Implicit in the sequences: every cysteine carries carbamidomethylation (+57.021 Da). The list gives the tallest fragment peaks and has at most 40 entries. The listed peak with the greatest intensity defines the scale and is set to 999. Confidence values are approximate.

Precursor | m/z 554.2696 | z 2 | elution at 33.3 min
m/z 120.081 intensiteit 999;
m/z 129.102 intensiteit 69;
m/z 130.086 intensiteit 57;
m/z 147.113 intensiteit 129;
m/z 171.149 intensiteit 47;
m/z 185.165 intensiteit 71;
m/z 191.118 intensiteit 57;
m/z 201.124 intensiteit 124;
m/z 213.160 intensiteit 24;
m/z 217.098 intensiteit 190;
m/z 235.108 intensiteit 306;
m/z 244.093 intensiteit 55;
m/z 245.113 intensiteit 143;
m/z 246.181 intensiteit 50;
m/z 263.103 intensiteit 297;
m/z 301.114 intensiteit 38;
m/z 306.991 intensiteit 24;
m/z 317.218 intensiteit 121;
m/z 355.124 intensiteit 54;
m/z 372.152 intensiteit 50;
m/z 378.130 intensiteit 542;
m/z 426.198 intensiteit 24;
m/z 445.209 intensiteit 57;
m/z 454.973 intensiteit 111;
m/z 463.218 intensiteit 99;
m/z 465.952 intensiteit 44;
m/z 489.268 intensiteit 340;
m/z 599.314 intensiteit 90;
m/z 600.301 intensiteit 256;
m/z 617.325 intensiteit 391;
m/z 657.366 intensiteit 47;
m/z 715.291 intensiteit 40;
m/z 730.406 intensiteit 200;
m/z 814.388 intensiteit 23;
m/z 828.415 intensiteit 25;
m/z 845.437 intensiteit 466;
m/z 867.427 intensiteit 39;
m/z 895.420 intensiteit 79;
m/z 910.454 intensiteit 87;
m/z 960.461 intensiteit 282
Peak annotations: 147.113 = y1, 246.181 = y2, 317.218 = y3, 489.268 = y5, 617.325 = y6, 730.406 = y7, 845.437 = y8, 960.461 = y9, 263.103 = b2, 378.130 = b3, 129.102 = y1-H2O, 130.086 = y1-NH3, 599.314 = y6-H2O, 600.301 = y6-NH3, 828.415 = y8-NH3, 235.108 = a2, 244.093 = internal GDA, 301.114 = internal QGD, 372.152 = internal QGDA, 120.081 = F immonium
Putative IDs:
1. FDN[Deamidated]IQGDAVK, 99%
Modified residues: deamidation on N3 | Calculated monoisotopic mass: 1106.5244 Da | Precursor mass error: +0.2 ppm | Matched intensity: 78% | Cleavages seen: 8 of 9 | Taxon: Homo sapiens

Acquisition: The sample material stems from Homo sapiens. The proteins underwent trypsin digestion. The technique used to fragment the peptides was HCD.